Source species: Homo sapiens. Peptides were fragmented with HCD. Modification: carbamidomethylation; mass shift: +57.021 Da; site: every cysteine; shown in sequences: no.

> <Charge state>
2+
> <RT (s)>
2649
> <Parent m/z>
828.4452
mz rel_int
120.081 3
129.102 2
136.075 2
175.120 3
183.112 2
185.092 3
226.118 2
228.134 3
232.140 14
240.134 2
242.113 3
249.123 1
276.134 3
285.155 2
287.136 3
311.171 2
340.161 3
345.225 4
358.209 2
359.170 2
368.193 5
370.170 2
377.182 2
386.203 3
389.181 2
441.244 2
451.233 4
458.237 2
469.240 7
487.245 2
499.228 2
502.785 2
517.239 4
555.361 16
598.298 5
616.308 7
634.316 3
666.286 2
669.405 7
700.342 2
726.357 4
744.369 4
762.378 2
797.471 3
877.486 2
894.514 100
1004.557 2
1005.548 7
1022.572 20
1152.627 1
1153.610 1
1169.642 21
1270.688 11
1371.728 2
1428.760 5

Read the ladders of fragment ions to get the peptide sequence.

The precursor's neutral mass is 1654.876 Da, given m/z 828.4452 and charge 2+.

y ladder, read from the C-terminal end, beginning with water plus a proton (19.018):
y1 175.120: +156.102 = R
y2 232.140: +57.020 = G
y3 345.225: +113.085 = L/I
y5 555.361: +210.136 = maybe L/I + P; order not shown
y6 669.405: +114.044 = N
y7 797.471: +128.066 = Q
y8 894.514: +97.043 = P
y9 1022.572: +128.058 = Q
y10 1169.642: +147.070 = F
y11 1270.688: +101.046 = T
y12 1371.728: +101.040 = T
y13 1428.760: +57.032 = G
Last y ion to whole peptide (MH+): 227.12 = maybe A + R, or L/I + N, or Q + V; order not shown

b series, N-terminal residue first, counted from a proton (1.007):
b(n) 228.134: +227.127 = maybe A + R, or L/I + N, or Q + V; order not shown
b(n) 285.155: +57.021 = G
b(n) 386.203: +101.048 = T
b(n) 487.245: +101.042 = T
b(n) 634.316: +147.071 = F
b(n) 762.378: +128.062 = Q

These steps get as far as [227.127 Da]GTTFQPQN[210.136 Da]LGR, leaving the gaps open. Read L as L or I.

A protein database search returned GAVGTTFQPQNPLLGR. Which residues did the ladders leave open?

227.127 Da is GAV, whose residues add up to 227.127.
210.136 Da is PL, whose residues add up to 210.137.
Whole peptide: calculated 1654.879 Da, measured 1654.876.

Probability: 0.99
Ions assigned:
- immonium F, 120.081
- y1, 175.120
- internal-QP, 226.118
- b3, 228.134
- y2, 232.140
- internal-TF, 249.123
- internal-FQ, 276.134
- b4, 285.155
- internal-PQN, 340.161
- y3, 345.225
- a5, 358.209
- internal-TFQ-H2O, 359.170
- b5-H2O, 368.193
- internal-TFQ, 377.182
- b5, 386.203
- b6-H2O, 469.240
- b6, 487.245
- y5, 555.361
- b7-H2O, 616.308
- b7, 634.316
- y6, 669.405
- b8-H2O, 744.369
- b8, 762.378
- y7, 797.471
- y8-NH3, 877.486
- y8, 894.514
- y9-NH3, 1005.548
- y9, 1022.572
- y10-NH3, 1152.627
- y10, 1169.642
- y11, 1270.688
- y12, 1371.728
- y13, 1428.760